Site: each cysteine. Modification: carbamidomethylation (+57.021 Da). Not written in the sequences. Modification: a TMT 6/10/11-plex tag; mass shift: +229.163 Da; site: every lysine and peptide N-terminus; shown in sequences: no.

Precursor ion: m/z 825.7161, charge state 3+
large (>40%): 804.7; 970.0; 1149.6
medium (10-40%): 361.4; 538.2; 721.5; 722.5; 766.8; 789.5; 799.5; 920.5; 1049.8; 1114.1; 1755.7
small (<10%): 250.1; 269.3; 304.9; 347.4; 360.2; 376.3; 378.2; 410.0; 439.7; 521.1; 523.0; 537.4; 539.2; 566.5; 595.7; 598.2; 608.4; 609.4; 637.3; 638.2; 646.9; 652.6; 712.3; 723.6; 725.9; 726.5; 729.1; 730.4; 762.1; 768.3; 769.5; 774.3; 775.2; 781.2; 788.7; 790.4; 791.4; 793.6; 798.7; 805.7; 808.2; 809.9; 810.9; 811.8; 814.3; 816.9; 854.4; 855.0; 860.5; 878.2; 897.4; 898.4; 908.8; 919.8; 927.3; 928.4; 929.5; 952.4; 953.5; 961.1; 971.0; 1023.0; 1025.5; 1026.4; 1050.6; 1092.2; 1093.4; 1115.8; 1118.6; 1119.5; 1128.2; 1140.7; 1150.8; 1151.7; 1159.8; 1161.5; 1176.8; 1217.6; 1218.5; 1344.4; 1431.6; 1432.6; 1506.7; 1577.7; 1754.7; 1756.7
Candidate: HLGAIPPESGDFQEMVCQAC (confident, 99%)
Modifications: only the fixed ones | Calculated monoisotopic mass: 2474.1231 Da | Precursor error: +1.3 ppm | Explained intensity: 31% | Source protein: Putative E3 ubiquitin-protein ligase UBR7 (UBR7, Q8N806) | Position in protein: 166-185 | Protein's organism: Homo sapiens | Precursor neutral mass: 2474.126 Da | Cleavage: one end was not made by the enzyme | Order taken from the database: H1-G3, P6-E8, S9-F12, Q18-C20
Annotation:
269.3 b3^2+
360.2 y3-H2O
361.4 b5^2+
523.0 b8^2+
537.4 b3
538.2 y4
539.2 y4 isotope
608.4 b4
609.4 b4 isotope
637.3 y5
638.2 y5 isotope
721.5 b5
722.5 b5 isotope
768.3 y6
769.5 y6 isotope
854.4 b14^2+
897.4 y7
898.4 y7 isotope
970.0 b16^2+
1025.5 y8
1026.4 y8 isotope
1049.8 b17^2+
1431.6 y12
1754.7 y15

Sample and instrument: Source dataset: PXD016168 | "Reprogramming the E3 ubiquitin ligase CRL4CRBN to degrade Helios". The sample analysed here came from Homo sapiens. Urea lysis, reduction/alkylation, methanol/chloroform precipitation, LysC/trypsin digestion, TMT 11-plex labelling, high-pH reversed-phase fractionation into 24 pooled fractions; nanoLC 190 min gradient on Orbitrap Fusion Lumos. Sample conditions: run type: fraction series; strain: Jurkat; material: cells; health: T-cell acute lymphoblastic leukemia cell line; time: 4 hours; tmt channels: vehicle (DMSO) x3, ALV1 1 µM, ALV2 1 µM; fraction: 9. Digestion was done with trypsin. How were the spectra acquired? On Orbitrap Fusion Lumos, using CID. Fragment m/z values are accurate only to about 0.5.